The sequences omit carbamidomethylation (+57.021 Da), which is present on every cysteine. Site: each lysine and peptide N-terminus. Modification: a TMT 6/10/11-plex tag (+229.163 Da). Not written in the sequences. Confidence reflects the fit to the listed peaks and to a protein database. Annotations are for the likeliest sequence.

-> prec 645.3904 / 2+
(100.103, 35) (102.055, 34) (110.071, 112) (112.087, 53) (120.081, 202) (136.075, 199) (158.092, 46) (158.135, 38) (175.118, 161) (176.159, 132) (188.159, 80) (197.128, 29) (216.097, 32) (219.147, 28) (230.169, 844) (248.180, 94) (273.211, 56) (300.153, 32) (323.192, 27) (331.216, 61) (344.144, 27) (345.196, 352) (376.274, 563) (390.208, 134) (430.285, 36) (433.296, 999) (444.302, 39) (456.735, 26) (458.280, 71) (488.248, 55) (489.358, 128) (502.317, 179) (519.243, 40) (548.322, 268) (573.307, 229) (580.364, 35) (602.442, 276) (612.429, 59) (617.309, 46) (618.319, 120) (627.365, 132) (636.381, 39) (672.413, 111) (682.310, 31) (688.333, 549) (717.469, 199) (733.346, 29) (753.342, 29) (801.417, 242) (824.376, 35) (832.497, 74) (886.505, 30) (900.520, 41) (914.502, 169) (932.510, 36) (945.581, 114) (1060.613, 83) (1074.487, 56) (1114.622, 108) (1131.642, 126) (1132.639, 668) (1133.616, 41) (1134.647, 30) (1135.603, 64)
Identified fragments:
m/z 376.274: y1 +K
m/z 489.358: y2 +L
m/z 602.442: y3 +I
m/z 717.469: y4 +D
m/z 832.497: y5 +D
m/z 945.581: y6 +I
m/z 345.196: b1 +D
m/z 458.280: b2 +I
m/z 573.307: b3 +D
m/z 688.333: b4 +D
m/z 801.417: b5 +I
m/z 914.502: b6 +L
m/z 430.285: a2
m/z 886.505: a6
m/z 636.381: precursor-H2O++
m/z 344.144: internal IDD
m/z 230.169: cleaved tag
Peptide matches:
1. DIDDILK | 99%
Mods: only the fixed ones; Calculated mass: 1288.7644 Da; Precursor mass error: +1.4 ppm; Backbone bonds with an ion: 6 of 6; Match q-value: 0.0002; Source protein: Sodium/potassium-transporting ATPase subunit alpha (NEMVEDRAFT_v1g245490, A7SII2); Protein positions: 713-719; Protein's organism: Nematostella vectensis; Measured neutral mass: 1288.766 Da

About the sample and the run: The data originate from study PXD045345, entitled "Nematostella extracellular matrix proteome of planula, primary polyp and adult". organism=Nematostella vectensis. Proteolytic enzyme: trypsin. The measurements were made on Q Exactive.